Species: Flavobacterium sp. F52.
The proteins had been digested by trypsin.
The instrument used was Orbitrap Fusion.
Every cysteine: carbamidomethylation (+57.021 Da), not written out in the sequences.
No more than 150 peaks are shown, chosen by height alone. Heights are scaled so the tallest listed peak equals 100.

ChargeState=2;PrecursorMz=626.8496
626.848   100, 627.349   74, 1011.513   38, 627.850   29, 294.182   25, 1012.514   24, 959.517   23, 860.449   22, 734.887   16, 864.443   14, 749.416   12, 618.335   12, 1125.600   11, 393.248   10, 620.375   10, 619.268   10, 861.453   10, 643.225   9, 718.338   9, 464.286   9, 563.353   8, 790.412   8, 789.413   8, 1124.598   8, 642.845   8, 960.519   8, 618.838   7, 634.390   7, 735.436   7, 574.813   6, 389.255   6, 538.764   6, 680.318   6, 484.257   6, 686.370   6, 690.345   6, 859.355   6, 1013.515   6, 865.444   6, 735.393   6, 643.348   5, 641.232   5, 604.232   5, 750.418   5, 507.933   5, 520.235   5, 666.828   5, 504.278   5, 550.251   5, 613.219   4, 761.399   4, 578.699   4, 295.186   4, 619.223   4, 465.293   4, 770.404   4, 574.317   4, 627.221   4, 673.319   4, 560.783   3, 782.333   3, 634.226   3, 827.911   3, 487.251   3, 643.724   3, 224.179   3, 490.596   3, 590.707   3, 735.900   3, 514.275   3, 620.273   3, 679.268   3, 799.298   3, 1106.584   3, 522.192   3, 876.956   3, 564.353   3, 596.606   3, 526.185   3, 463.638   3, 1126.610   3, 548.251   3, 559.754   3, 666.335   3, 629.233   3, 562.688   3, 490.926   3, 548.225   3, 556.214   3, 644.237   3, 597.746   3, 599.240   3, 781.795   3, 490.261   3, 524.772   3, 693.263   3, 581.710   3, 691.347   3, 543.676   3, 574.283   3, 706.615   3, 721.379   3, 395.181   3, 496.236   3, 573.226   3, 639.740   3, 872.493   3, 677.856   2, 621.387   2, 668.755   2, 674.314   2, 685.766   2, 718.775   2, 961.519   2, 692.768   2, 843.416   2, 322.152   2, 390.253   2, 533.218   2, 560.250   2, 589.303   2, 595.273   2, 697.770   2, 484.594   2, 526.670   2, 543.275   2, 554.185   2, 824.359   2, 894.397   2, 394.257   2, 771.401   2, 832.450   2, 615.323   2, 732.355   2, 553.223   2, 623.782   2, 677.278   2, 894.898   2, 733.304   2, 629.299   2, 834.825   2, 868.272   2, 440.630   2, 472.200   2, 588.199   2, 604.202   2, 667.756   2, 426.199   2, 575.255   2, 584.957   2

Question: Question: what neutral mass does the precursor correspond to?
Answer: (m/z − 1.00728) × 2 = 1251.685 Da.

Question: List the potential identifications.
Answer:
1. KLFDEGVAVFK | near certain

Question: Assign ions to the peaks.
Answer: 294.182 is y2 | 295.186 is y2+i | 389.255 is b3 | 393.248 is y3 | 464.286 is y4 | 465.293 is y4+i | 487.251 is b4-17 | 504.278 is b4 | 563.353 is y5 | 564.353 is y5+i | 618.335 is precursor-17^2 | 618.838 is precursor-17^2+i | 620.375 is y6 | 626.848 is precursor^2 | 627.349 is precursor^2+i | 627.850 is precursor^2+2i | 673.319 is b6-17 | 690.345 is b6 | 691.347 is b6+i | 749.416 is y7 | 750.418 is y7+i | 789.413 is b7 | 832.450 is a8 | 843.416 is b8-17 | 860.449 is b8 | 861.453 is b8+i | 864.443 is y8 | 865.444 is y8+i | 959.517 is b9 | 960.519 is b9+i | 961.519 is b9+2i | 1011.513 is y9 | 1012.514 is y9+i | 1013.515 is y9+2i | 1106.584 is b10 | 1124.598 is y10 | 1125.600 is y10+i | 1126.610 is y10+2i

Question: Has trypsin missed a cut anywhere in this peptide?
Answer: 1 left uncut: after K1.

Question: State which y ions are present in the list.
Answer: y2, y3, y4, y5, y6, y7, y8, y9 and y10.